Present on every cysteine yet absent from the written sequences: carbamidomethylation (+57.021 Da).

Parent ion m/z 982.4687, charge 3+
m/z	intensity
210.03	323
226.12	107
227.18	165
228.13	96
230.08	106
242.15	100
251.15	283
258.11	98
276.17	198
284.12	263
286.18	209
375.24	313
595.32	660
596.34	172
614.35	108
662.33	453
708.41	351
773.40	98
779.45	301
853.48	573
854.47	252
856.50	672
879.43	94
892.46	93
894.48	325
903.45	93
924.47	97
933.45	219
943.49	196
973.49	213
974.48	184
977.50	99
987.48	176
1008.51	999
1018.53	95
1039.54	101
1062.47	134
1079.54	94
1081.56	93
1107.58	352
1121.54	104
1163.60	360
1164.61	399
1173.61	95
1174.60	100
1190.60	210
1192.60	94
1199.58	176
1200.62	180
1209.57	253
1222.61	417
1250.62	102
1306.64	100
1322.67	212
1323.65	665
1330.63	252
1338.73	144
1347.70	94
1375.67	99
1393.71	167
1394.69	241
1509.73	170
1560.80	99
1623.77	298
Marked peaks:
* 276.17 = y2
* 375.24 = y3
* 595.32 = y5
* 708.41 = y6
* 779.45 = y7
* 894.48 = y8
* 1008.51 = y9
* 1107.58 = y10
* 1222.61 = y11
* 1323.65 = y12
* 662.33 = y12^2
* 1394.69 = y13
* 1509.73 = y14
* 1623.77 = y15
* 1330.63 = y25^2
* 286.18 = b3
* 614.35 = b7
* 1062.47 = b11
* 1209.57 = b12
* 1306.64 = y12-NH3
* 933.45 = y17-H2O^2
* 596.34 = b7-H2O
* 228.13 = internal IN
* 230.08 = internal ND
* 242.15 = internal ALG
Likeliest peptide: TALASAVDAM[+15.9949]DFINDATDVNDALGYVTR (99%)
Calculated mass: 2944.3760 Da | Mass error: +2.8 ppm | Cleavages seen: 17 of 27 | Protein match: Collagen alpha-1(VI) chain (COL6A1, P12109) | Residues: 898-925 | Species: Homo sapiens | Order not shown by the fragments: T1-L3, A4-V7, D8-D11, G24-Y25, T27-R28

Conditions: Organism(s): Homo sapiens. The sample: material: lung tissue; clinical group: adjacent non-malignant lung tissue; method: nanoLC-MS/MS, Q Exactive Plus, data-dependent, label-free. The spectra were recorded with HCD fragmentation.